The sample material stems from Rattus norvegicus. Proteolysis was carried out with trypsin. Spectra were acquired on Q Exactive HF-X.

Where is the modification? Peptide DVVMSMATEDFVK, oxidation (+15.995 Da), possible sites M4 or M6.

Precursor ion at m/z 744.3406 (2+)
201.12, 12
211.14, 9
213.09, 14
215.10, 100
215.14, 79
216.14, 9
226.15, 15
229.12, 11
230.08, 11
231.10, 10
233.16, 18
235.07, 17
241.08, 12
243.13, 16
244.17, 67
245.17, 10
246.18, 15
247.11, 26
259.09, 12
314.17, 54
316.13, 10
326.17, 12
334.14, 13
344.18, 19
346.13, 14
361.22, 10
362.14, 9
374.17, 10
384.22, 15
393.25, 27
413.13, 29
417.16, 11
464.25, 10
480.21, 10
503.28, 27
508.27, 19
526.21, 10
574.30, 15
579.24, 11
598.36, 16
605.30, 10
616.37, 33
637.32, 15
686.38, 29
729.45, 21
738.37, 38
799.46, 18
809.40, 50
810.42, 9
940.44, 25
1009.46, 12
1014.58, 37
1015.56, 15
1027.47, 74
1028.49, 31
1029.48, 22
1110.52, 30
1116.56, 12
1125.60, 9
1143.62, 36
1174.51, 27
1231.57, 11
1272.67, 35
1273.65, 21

The site is M4, that is, DVVM(ox)SMATEDFVK. Placement on M4 fits y8 at 940.44 and y9 at 1027.47; placement on M6 does not.

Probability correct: 99%
Ion assignments: 246.18 [y2 +VK]; 393.25 [y3 +F]; 508.27 [y4 +D]; 637.32 [y5 +E]; 738.37 [y6 +T]; 809.40 [y7 +A]; 940.44 [y8 +M]; 1027.47 [y9 +S]; 1174.51 [y10 +M(ox)]; 215.10 [b2 +DV]; 314.17 [b3 +V]; 1009.46 [y9-H2O]; 579.24 [y10-NH3++]; 316.13 [internal-VM(ox)S-H2O]; 334.14 [internal-VM(ox)S]; 417.16 [internal-ATED]